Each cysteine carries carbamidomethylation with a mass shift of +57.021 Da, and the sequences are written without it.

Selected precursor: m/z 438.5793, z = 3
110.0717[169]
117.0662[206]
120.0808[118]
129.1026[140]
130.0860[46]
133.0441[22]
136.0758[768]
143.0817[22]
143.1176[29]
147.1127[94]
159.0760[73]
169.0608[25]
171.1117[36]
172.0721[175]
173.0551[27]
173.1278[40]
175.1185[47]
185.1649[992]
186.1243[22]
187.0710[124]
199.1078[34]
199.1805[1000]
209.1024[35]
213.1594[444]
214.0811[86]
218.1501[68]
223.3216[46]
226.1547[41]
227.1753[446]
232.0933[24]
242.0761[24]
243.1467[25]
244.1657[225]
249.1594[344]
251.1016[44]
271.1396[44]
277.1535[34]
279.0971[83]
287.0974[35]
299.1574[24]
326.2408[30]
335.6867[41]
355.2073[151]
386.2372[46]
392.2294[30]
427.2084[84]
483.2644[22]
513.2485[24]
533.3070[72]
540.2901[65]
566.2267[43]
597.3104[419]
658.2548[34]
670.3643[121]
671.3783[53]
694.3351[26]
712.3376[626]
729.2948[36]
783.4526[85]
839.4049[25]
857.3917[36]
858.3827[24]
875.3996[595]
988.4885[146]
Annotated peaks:
ion	m/z
y(1)	147.11
y(2)	218.15
y(3)	355.21
y(4)	483.26
y(5)	540.29
y(6)	597.31
y(6)^2	299.16
y(7)	712.34
y(8)	875.40
y(9)	988.49
b(2)	227.18
b(3)	326.24
y(1)-H2O	129.10
y(1)-NH3	130.09
y(7)-H2O	694.34
y(8)-H2O	857.39
y(8)-NH3	858.38
a(2)	199.18
int. DG	173.06
int. LV-CO	185.16
int. HA	209.10
int. LV	213.16
int. LY-CO	249.16
int. YD-CO	251.10
int. LY	277.15
int. YD	279.10
H immonium	110.07
Y immonium	136.08
Match: LLVLYDGGQHAK
Conf.: 0.99
Mods: none
Chemical formula: C60H96N16O17
Mass error: +1.6 ppm
Share of listed intensity explained: 76%
Precursor neutral mass: 1312.716 Da
Termini: one end was not made by the enzyme

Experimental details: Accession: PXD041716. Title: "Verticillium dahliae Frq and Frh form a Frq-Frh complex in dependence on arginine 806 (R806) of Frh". The material is from Verticillium dahliae JR2. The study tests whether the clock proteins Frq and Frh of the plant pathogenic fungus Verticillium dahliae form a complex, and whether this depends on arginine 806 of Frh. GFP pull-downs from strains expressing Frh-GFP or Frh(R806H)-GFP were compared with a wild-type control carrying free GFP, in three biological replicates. Conditions of this sample: strain: JR2; material: mycelium; medium: simulated xylem medium; time: 2 days; extract: GFP pull-down eluate. Enzyme: trypsin. Acquisition instrument: Q Exactive HF. Processing: isotope clusters collapsed and converted to charge 1; other peaks left as measured.